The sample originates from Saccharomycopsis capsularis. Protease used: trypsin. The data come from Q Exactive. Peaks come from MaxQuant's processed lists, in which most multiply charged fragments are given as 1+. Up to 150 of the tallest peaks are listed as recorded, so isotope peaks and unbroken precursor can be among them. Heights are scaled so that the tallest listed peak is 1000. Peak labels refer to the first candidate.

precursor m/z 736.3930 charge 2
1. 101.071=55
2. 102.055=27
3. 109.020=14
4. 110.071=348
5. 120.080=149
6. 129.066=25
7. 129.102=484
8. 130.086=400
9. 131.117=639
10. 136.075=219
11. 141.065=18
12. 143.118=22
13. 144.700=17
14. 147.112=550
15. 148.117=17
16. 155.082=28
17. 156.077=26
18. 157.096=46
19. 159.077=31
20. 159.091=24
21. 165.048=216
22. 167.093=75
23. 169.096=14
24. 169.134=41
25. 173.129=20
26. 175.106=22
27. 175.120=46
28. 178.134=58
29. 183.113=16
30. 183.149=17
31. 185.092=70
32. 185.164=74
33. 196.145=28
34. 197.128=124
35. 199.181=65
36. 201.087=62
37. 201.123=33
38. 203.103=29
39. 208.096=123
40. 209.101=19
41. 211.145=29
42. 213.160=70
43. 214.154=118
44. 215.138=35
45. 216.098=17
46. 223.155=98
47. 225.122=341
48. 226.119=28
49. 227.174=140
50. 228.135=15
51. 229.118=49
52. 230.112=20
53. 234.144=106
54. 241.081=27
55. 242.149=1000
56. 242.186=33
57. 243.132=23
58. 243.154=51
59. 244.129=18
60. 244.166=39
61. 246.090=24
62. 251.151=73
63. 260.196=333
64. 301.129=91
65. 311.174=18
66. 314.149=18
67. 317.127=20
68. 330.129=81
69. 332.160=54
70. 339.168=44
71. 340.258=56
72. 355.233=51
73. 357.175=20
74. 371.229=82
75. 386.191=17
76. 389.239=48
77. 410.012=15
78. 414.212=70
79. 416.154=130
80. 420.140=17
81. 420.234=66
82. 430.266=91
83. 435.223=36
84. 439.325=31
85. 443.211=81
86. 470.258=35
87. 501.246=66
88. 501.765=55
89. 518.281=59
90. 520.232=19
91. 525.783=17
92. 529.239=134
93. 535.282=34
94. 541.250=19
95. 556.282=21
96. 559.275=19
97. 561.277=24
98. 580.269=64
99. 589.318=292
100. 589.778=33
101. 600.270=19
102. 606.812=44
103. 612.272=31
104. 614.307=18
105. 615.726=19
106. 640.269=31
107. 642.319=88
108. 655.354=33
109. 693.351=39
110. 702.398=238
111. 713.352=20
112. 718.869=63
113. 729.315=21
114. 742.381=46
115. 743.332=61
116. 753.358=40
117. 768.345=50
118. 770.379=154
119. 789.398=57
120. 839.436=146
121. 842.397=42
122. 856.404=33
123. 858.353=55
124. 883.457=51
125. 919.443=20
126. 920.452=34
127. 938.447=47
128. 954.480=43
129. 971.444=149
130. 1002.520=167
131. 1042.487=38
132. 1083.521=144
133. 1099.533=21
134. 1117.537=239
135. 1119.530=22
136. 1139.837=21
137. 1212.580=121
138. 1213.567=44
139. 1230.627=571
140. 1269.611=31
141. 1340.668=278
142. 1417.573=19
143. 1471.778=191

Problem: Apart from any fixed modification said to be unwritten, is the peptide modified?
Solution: None.

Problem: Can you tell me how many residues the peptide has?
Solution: Number of residues: 12.

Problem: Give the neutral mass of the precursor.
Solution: In daltons, 1470.771, from (m/z − 1.00728) × 2.

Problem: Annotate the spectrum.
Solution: y1 +K 147.112, y2 +I 260.196, y3 +E 389.239, y4 +E 518.281, y5 +A 589.318, y6 +I 702.398, y7^2+ +H 420.234, y8 +Y 1002.520, y8^2+ 501.765, y9 +D 1117.537, y9^2+ 559.275, y10 +L 1230.627, b2 +LQ 242.149, b3 +L 355.233, b4 +D 470.258, b6 +YH 770.379, b7 +I 883.457, b10 +AEE 1212.580, y1-H2O 129.102, y1-NH3 130.086, y2-H2O 242.186, y3-H2O 371.229, y9-H2O 1099.533, y10-H2O^2+ 606.812, y11-H2O 1340.668, b2-NH3 225.122, b6-NH3 753.358, a2 214.154, a6 742.381, prec 1471.778, int(AE) 201.087, int(LD-CO) 201.123, int(EI-CO) 215.138, int(HI-CO) 223.155, int(LD) 229.118, int(EI) 243.132, int(HI) 251.151, int(YH) 301.129, int(AEE) 330.129, int(QLD) 357.175, int(YHI) 414.212, int(DYH) 416.154, int(IAEE) 443.211, int(LDYH) 529.239, Imm-Q 101.071, Imm-E 102.055, Imm-H 110.071, Imm-Y 136.075, y1 isotope 148.117, b2 isotope 243.154

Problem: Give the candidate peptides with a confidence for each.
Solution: LQLDYHIAEEIK - confident

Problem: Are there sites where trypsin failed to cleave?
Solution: No missed sites.